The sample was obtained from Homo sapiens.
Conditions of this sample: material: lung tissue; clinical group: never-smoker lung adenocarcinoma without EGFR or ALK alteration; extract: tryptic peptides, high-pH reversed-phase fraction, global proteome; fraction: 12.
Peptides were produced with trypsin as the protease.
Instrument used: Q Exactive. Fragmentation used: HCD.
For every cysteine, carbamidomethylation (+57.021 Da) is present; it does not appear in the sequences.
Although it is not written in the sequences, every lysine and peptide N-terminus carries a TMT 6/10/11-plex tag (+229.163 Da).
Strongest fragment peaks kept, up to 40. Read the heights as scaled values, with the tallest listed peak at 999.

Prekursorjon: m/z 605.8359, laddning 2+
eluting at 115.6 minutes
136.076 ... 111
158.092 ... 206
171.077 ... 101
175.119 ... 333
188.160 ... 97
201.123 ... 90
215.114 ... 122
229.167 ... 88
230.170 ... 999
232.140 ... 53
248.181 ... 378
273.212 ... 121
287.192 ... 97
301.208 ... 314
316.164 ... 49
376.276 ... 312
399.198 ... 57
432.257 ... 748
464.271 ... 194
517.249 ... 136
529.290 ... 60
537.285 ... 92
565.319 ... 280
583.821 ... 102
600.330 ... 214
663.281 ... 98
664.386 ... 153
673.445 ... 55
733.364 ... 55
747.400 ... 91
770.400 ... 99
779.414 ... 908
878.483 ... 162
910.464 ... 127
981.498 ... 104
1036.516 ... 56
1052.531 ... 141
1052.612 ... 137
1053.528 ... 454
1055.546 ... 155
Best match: AYTVDVTGR
Match confidence: 99%
Close rivals: -
Molecular formula: C50[13C]4H88N13[15N]O17
Explained intensity: 62%
Bond coverage: 8 of 8
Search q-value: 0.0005
Species: Homo sapiens
Measured neutral mass: 1209.657 Da
Specificity: one end was not made by the enzyme
Residues whose order the peaks leave open: none
Fragment ions: 136.08 is Imm-Y; 158.09 is y1-NH3; 175.12 is y1; 201.12 is internal-TV; 215.11 is y2-NH3; 230.17 is tag ion; 232.14 is y2; 273.21 is a1; 301.21 is b1; 316.16 is y3-NH3; 432.26 is y4; 464.27 is b2; 565.32 is b3; 664.39 is b4; 747.40 is y7; 779.41 is b5; 878.48 is b6; 910.46 is y8